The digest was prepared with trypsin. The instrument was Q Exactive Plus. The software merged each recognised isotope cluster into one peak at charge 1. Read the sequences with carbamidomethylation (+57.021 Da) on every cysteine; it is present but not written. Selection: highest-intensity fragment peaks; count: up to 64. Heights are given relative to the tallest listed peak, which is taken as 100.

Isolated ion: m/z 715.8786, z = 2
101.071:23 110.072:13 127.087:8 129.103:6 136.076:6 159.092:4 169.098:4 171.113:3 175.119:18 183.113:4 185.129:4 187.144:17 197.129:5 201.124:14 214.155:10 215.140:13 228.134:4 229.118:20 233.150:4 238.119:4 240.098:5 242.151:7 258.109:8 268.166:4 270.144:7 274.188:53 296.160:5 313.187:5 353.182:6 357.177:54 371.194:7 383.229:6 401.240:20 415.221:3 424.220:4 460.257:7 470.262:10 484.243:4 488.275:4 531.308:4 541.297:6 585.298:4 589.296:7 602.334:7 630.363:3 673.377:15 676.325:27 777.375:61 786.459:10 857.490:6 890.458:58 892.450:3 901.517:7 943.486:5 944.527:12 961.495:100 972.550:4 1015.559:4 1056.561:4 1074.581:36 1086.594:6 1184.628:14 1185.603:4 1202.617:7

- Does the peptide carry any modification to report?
  None.

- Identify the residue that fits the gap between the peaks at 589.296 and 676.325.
  Peak-to-peak difference 87.029; matches serine (S), residue mass 87.032.

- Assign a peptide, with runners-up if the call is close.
  VEQIALTSEADVR (confidence 99%)

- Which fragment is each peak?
  Imm-Q at 101.071 | y1 at 175.119 | IA internal at 185.129 | LT-CO internal at 187.144 | LT-H2O internal at 197.129 | a2 at 201.124 | QI-CO internal at 214.155 | LT internal at 215.140 | b2 at 229.118 | EQ-H2O internal at 240.098 | QI internal at 242.151 | EQ internal at 258.109 | y2 at 274.188 | QIA internal at 313.187 | EQI-H2O internal at 353.182 | b3 at 357.177 | EQI internal at 371.194 | b4 at 470.262 | b5 at 541.297 | y5 at 589.296 | y6 at 676.325 | y7 at 777.375 | y8 at 890.458 | y9-H2O at 943.486 | y9 at 961.495 | y10-H2O at 1056.561 | y10 at 1074.581 | y11-H2O at 1184.628 | y11-NH3 at 1185.603

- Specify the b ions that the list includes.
  b2, b3, b4 and b5.

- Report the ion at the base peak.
  m/z 961.495 corresponds to y9, i.e. the last 9 residues (ALTSEADVR), charge 1+.

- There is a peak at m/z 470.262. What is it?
  The ion at m/z 470.262 is b4, corresponding to the first 4 residues (VEQI), charge 1+.

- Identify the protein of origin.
  Multifunctional CCA protein (cca, A0A157J1T3), residues 335 to 347; the same sequence is also encoded elsewhere (other genes: 1).